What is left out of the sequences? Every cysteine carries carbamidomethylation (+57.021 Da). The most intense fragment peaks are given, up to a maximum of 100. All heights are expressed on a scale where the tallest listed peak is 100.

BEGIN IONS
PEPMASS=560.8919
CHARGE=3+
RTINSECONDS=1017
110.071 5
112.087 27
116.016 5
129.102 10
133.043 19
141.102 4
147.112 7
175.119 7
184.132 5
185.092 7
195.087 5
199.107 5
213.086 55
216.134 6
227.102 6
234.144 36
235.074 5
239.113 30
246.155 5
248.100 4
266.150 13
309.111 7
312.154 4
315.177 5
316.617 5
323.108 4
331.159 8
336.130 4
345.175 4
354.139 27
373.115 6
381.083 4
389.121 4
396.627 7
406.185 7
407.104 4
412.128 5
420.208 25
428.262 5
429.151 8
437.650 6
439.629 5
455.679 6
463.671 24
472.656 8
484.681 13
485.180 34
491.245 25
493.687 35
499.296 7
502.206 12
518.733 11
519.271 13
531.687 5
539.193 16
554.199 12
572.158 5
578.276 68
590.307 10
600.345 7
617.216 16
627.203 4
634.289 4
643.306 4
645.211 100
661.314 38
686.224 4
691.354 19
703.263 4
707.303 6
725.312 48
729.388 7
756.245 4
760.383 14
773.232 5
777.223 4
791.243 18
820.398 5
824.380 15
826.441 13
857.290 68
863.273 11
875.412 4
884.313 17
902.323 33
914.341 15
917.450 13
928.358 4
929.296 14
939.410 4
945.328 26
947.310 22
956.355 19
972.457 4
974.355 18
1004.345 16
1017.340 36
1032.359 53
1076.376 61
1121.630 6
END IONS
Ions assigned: 147.112 y1, 234.144 y2, 420.208 y4, 491.245 y5, 578.276 y6, 725.312 y7, 824.380 y8, 939.410 y9, 518.733 y10++, 239.113 b2, 354.139 b3, 485.180 b4, 645.211 b5, 323.108 b5++, 857.290 b7, 429.151 b7++, 956.355 b8, 129.102 y1-H2O, 216.134 y2-H2O, 345.175 y3-H2O, 661.314 y7-CH4SO, 707.303 y7-H2O, 760.383 y8-CH4SO, 875.412 y9-CH4SO, 972.457 y10-CH4SO, 336.130 b3-H2O, 627.203 b5-H2O, 617.216 a5, 928.358 a8, 312.154 internal-PDV, 373.115 internal-CPD, 407.104 internal-DMC, 110.071 imm. H, 133.043 imm. C(cam)
Candidate: THDMCPDVM[Oxidation]SAGESK
Reliability: confident
Modified residues: oxidation on M9
Formula: C65H105N19O27S3
Calculated mass: 1679.6589 Da
Error: -3.0 ppm
Intensity explained: 45%
Cleavages seen: 12 of 14
Precursor neutral mass: 1679.654 Da

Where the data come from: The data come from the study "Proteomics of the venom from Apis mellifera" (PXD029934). Derived from Apis mellifera. Crude venom squeezed from glands and reservoirs into water; reduced, alkylated, trypsin-digested, desalted on C18; nano-LC on Acclaim PepMap C18 (123 min gradient) with Q Exactive HF-X, label-free data-dependent acquisition. Recorded for this sample: material: crude venom. Proteins were digested with trypsin. The instrument was Q Exactive HF-X.